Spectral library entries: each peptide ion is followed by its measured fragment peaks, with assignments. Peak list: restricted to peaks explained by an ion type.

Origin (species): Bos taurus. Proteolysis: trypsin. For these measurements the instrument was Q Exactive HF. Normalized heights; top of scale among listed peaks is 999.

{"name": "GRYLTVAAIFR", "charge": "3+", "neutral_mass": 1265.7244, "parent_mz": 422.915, "mz": [175.119,305.160,322.187,377.193,435.271,462.280,490.275,506.308,563.327,573.313,577.344,591.325,662.397,676.409,690.391,761.431], "intensity": [50,106,139,34,272,64,63,597,166,456,999,365,343,119,311,106], "ann": ["y1","y2-NH3","y2","b3","y3","a4","b4","y4","a5","b5-H2O","y5","b5","a6","y6","b6","b7"]}
Match probability: 0.99